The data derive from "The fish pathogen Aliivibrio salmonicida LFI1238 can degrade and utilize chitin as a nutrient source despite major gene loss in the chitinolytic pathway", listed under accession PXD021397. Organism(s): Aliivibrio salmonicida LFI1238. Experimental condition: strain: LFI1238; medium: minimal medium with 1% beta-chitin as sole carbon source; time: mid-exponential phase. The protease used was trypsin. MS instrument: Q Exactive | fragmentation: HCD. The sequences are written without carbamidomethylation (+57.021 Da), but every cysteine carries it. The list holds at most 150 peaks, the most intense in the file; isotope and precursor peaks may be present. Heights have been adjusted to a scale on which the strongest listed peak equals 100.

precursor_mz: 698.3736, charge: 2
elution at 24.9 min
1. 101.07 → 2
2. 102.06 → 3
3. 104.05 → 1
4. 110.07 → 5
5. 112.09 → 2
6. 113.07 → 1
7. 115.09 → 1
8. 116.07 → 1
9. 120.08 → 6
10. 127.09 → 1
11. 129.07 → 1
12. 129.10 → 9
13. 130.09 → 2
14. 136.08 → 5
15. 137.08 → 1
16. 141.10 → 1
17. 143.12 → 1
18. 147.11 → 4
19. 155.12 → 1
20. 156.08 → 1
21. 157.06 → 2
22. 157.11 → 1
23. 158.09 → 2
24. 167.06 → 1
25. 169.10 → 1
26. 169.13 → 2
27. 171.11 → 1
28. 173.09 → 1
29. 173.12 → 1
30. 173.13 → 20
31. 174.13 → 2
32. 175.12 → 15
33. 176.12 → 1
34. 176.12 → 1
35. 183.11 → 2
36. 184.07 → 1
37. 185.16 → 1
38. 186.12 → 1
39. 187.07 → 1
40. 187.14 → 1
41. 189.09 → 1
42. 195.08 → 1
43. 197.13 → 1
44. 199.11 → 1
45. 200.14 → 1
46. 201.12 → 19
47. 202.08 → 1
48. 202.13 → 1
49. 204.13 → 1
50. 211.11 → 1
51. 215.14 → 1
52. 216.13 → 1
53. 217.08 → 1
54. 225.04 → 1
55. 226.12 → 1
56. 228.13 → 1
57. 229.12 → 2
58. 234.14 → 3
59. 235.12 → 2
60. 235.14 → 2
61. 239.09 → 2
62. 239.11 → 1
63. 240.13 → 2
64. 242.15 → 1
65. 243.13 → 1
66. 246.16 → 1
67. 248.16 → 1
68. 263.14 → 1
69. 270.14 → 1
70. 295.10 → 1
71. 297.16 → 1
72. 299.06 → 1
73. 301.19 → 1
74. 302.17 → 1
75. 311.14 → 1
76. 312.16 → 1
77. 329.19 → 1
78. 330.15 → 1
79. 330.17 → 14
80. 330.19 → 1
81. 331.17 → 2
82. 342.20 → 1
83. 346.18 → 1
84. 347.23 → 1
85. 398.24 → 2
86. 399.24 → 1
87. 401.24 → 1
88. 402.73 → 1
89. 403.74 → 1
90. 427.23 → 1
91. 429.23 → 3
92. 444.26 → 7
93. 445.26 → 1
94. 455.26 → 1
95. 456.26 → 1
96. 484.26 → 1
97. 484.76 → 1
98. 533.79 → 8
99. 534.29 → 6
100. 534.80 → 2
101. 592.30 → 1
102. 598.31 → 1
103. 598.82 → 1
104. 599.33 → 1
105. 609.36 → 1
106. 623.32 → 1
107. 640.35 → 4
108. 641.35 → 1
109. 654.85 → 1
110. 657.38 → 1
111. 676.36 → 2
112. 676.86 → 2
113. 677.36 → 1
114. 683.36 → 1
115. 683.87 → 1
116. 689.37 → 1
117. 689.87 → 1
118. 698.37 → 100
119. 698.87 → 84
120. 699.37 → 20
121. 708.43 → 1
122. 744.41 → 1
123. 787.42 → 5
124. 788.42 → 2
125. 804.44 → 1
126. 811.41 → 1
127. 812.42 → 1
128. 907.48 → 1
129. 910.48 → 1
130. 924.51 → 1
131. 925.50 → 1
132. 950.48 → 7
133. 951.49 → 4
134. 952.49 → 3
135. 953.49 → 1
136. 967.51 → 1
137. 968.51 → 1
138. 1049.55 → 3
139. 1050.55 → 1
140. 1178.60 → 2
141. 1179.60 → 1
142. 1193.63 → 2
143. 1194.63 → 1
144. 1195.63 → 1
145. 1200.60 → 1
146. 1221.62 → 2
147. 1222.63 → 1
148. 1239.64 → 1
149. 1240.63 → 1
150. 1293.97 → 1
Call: SLEVYFGRPTAR
Estimated confidence: high
Modifications: none
Molecular formula: C63H98N18O18
Calculated monoisotopic mass: 1394.7306 Da
Error: +1.4 ppm
Explained intensity: 82%
Bonds covered: 9 of 11
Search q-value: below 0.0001
From protein: Small ribosomal subunit protein uS9 (rpsI, B6ELJ4)
Observed mass: 1394.733 Da
Fragment annotation: E immonium (102.06); R-NH3 immonium (112.09); F immonium (120.08); Y immonium (136.08); Y immonium iso1 (137.08); y1-H2O (157.11); y1-NH3 (158.09); internal PT-CO (171.11); internal TA (173.09); a2 (173.13); a2 iso1 (174.13); y1 (175.12); y1 iso1 (176.12); b2-H2O (183.11); internal PT (199.11); b2 (201.12); b2 iso1 (202.13); internal EV-H2O (211.11); internal LE-CO (215.14); internal EV (229.12); internal VY-CO (235.14); internal LE (243.13); y2 (246.16); internal VY (263.14); internal PTA (270.14); a3 (302.17); internal YF (311.14); b3-H2O (312.16); y6++ (329.19); b3 (330.17); b3 iso1 (331.17); internal LEV (342.20); a4 (401.24); y7++ (402.73); y4-NH3 (427.23); b4 (429.23); y4 (444.26); y4 iso1 (445.26); y8++ (484.26); y8++ iso1 (484.76); y9++ (533.79); y9++ iso1 (534.29); y9++ iso2 (534.80); b5 (592.30); y10++ (598.31); y10++ iso1 (598.82); y6-NH3 (640.35); y6-NH3 iso1 (641.35); y11++ (654.85); y6 (657.38); prec-H2O++ (689.37); prec-H2O++ iso1 (689.87); prec++ (698.37); prec++ iso1 (698.87); prec++ iso2 (699.37); y7-NH3 (787.42); y7-NH3 iso1 (788.42); y7 (804.44); y8-NH3 (950.48); y8-NH3 iso1 (951.49); y8-NH3 iso2 (952.49); y8-NH3 iso3 (953.49); y8 (967.51); y8 iso1 (968.51); y10-NH3 (1178.60); y10-NH3 iso1 (1179.60); a11 (1193.63); a11 iso1 (1194.63); a11 iso2 (1195.63); b11 (1221.62); b11 iso1 (1222.63)